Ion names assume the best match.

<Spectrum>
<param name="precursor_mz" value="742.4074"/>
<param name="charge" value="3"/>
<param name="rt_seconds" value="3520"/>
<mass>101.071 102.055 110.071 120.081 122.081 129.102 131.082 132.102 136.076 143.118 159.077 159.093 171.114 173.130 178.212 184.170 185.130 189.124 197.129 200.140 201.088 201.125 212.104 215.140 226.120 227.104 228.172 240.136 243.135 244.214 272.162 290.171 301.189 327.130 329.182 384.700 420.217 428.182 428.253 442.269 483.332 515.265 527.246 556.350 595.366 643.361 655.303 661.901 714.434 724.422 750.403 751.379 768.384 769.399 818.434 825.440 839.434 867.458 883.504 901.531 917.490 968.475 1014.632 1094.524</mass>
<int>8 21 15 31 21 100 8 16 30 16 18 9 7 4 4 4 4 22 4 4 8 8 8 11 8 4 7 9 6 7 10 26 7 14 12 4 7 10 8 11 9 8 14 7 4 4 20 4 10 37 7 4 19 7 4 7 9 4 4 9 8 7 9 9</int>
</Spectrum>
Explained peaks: {"y3": 290.171, "y2": 189.124, "imm. E": 102.055, "b6": 655.303, "b7": 768.384, "y1": 132.102, "b3": 327.130, "b5": 527.246, "int. TVQ": 329.182, "y5-H2O": 442.269, "y3-H2O": 272.162, "b4": 428.182, "b11-H2O": 1094.524, "y10": 1014.632, "y9": 901.531, "b8": 839.434, "b2": 212.104, "imm. Q": 101.071, "y2-H2O": 171.114, "b9": 968.475}
Hits:
1) PNDTVQLAEGSVLEKALGLTGL (almost certain)
Modified residues: none | Elemental formula: C97H165N25O34 | Theoretical neutral mass: 2224.1951 Da | Bond coverage: 13 of 21 | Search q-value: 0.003 | Protein: Keratin-associated protein 5-3-like (LOC103514453, A0A1S3DA26) | Position in protein: 112-133 | Residues whose order the peaks leave open: P1-N2, G10-V12, E14-L19

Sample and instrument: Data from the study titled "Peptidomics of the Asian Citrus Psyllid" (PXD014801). Sampled organism(s): Diaphorina citri. These are peptides measured without any protease digest. Measurements were performed with Orbitrap Fusion Lumos as the instrument.